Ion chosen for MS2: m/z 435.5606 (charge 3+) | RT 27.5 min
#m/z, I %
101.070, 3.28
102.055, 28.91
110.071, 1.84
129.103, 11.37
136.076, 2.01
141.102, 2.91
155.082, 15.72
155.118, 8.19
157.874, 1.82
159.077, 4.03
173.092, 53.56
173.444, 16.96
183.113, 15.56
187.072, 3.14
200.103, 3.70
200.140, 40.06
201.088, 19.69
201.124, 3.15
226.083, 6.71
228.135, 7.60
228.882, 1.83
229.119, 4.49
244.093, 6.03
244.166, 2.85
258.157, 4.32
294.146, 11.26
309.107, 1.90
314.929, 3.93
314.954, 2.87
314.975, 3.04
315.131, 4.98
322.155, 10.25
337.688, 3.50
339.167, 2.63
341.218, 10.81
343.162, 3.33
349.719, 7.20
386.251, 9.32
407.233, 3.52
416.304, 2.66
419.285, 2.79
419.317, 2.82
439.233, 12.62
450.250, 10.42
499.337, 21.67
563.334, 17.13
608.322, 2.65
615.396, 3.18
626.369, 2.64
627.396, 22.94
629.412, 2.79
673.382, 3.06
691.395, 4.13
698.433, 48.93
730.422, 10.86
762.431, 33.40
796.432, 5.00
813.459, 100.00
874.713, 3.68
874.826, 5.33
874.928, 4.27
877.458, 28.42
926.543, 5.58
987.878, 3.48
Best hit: AENIDAQLKRM(+15.99), 99%
Modifications: oxidation on M11; Formula: C53H93N17O19S; Explained intensity: 63%; Bond coverage: 8 of 10; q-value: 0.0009; Source protein: Nuclear pore glycoprotein p62 (NUP62, P37198); Residues the ladder does not order: A1-E2, R10-M11
Explained peaks: 101.070: imm Q, 102.055: imm E, 173.092: a2, 201.088: b2, 258.157: y2-CH4SO, 315.131: b3, 322.155: y2, 337.688: y5-NH3++, 343.162: int. NID, 386.251: y3-CH4SO, 407.233: y7-CH4SO++, 439.233: y7++, 450.250: y3, 499.337: y4-CH4SO, 563.334: y4, 627.396: y5-CH4SO, 691.395: y5, 698.433: y6-CH4SO, 762.431: y6, 813.459: y7-CH4SO, 877.458: y7, 926.543: y8-CH4SO

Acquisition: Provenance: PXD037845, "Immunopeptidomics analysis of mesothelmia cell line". Organism: Homo sapiens. Digestion protocol: none (no protease). Mass spectrometer: Orbitrap Fusion.